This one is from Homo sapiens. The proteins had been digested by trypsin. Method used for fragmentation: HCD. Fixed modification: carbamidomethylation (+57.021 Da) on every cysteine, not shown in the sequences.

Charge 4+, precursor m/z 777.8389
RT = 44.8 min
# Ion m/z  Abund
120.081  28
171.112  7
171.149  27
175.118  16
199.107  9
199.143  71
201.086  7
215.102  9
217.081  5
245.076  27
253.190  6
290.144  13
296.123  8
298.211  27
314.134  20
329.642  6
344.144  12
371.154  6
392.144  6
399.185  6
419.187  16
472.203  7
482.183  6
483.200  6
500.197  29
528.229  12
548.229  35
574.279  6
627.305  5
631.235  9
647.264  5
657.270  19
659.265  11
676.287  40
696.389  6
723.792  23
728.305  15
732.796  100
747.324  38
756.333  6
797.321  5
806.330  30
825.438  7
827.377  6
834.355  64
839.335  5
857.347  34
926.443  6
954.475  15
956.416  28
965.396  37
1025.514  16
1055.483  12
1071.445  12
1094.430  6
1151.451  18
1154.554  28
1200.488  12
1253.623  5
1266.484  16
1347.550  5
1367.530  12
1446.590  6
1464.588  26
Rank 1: VVVPATEEEAEVDEFPTDGEMSAQEEDR
Conf.: very high, 99%
Precursor error: -4.4 ppm
Backbone bonds with an ion: 22 of 27
Protein: Pescadillo homolog (PES1, O00541)
Neutral mass: 3107.326 Da
Stretches of unproven order: P4-E7, D13-E14
Explained peaks:
- 120.08: F immonium
- 171.11: int PT-CO
- 171.15: a2
- 175.12: y1
- 199.11: int PT
- 199.14: b2
- 201.09: int EA
- 215.10: int VD
- 217.08: int TD
- 245.08: int DE
- 290.14: y2
- 296.12: int PTD-H2O
- 298.21: b3
- 314.13: int PTD
- 329.64: y5-H2O^2
- 344.14: int EVD
- 371.15: int PTDG
- 392.14: int DEF
- 399.19: int PATE
- 419.19: y3
- 483.20: y8^2
- 500.20: int PTDGE
- 528.23: int PATEE
- 548.23: y4
- 631.24: int PTDGEM
- 657.27: int PATEEE
- 659.27: y5-NH3
- 676.29: y5
- 696.39: b7
- 723.79: y13-H2O^2
- 728.31: y26^4
- 732.80: y13^2
- 747.32: y6
- 797.32: y14-H2O^2
- 806.33: y14^2
- 825.44: b8
- 834.36: y7
- 954.48: b9
- 965.40: y8
- 1025.51: b10
- 1094.43: y9
- 1151.45: y10
- 1154.55: b11
- 1253.62: b12
- 1266.48: y11
- 1367.53: y12
- 1464.59: y13